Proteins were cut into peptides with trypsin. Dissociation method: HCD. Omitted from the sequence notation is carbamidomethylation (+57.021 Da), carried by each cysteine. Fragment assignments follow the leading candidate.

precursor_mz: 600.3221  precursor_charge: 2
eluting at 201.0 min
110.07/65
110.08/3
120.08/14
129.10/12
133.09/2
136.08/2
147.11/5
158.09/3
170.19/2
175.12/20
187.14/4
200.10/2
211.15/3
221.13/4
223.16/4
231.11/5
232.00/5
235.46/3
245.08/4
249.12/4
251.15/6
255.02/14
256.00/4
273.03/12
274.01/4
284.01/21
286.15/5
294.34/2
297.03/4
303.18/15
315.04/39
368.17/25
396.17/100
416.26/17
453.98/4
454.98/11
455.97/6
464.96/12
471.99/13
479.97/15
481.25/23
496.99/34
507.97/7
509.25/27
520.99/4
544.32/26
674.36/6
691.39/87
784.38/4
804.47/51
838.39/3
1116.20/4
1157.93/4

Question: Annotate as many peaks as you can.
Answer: y1 = 175.12, y2 = 303.18, y3 = 416.26, y4 = 544.32, y5 = 691.39, y6 = 804.47, b3 = 396.17, b4 = 509.25, b6 = 784.38, y1-NH3 = 158.09, y2-NH3 = 286.15, y5-NH3 = 674.36, a2 = 231.11, a3 = 368.17, a4 = 481.25, int HL-CO = 223.16, int HL = 251.15, Imm-H = 110.07, Imm-F = 120.08

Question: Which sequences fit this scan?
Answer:
1) [-17.0265]-QFHLFQLQR	0.99

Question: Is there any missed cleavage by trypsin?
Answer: None present.

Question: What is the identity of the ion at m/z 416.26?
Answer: The peak at m/z 416.26 is the ion y3, which here means the last 3 residues (LQR), charge 1+.